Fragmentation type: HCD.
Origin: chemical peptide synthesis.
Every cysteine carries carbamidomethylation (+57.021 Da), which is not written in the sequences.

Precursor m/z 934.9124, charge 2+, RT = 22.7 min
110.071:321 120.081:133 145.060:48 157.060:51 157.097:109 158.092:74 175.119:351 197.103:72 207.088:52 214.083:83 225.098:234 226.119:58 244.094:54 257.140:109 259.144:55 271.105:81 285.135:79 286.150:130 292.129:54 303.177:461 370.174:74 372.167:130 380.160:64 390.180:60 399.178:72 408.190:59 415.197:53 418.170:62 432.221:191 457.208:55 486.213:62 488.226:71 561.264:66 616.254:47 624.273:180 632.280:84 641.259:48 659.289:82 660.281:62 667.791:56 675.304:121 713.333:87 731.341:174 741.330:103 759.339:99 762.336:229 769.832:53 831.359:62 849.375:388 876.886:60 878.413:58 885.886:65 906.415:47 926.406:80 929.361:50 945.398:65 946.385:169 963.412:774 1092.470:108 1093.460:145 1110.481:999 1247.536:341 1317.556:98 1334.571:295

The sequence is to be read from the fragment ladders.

Precursor m/z 934.9124, charge 2+, neutral mass 1867.810 Da.

For the y series, read from the C-terminus and start from water plus a proton (19.018):
y1 175.119: +156.101 = R
y2 303.177: +128.058 = Q
y3 432.221: +129.044 = E
y4 561.264: +129.043 = E
y5 675.304: +114.040 = N
y6 762.336: +87.032 = S
y7 849.375: +87.039 = S
y8 963.412: +114.037 = N
y9 1110.481: +147.069 = F
y10 1247.536: +137.055 = H
y11 1334.571: +87.035 = S
The last y ion falls 534.25 short of MH+, which corresponds to residues not identified by this step

The b series is read from the N-terminus and starts from a proton (1.007):
b? 157.097: +156.090 = a gap, perhaps R, or G + V
b? 759.339: +602.242 = residues not identified by this step
b? 906.415: +147.076 = F

From b 157.097, y 1334.571 and the neutral mass: 378.16 = residues not identified by this step

These singly charged ions give only part of the sequence: (156.090 Da)(378.16 Da)SHFNSSNEEQR.

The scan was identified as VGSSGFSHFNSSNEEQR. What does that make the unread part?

Gap 156.090 -> VG (156.090)
Gap 378.16 -> SSGF (378.154)
Peptide mass: 1867.809 Da (calculated).

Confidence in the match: firm
Peak identities: 175.119 y1 | 303.177 y2 | 432.221 y3 | 561.264 y4 | 675.304 y5 | 762.336 y6 | 849.375 y7 | 963.412 y8 | 1110.481 y9 | 1247.536 y10 | 624.273 y10²⁺ | 1334.571 y11 | 667.791 y11²⁺ | 741.330 y12²⁺ | 769.832 y13²⁺ | 157.097 b2 | 759.339 b8 | 906.415 b9 | 158.092 y1-NH3 | 286.150 y2-NH3 | 415.197 y3-NH3 | 831.359 y7-H2O | 945.398 y8-H2O | 946.385 y8-NH3 | 1092.470 y9-H2O | 1093.460 y9-NH3 | 1317.556 y11-NH3 | 226.119 b3-H2O | 370.174 b5-H2O | 731.341 a8 | 878.413 a9 | 926.406 parent-NH3²⁺ | 145.060 int(GS) | 197.103 int(SH-CO) | 207.088 int(SH-H2O) | 225.098 int(SH) | 244.094 int(NE) | 257.140 int(HF-CO) | 285.135 int(HF) | 292.129 int(SGF) | 372.167 int(FSH) | 399.178 int(HFN) | 110.071 immonium H | 120.081 immonium F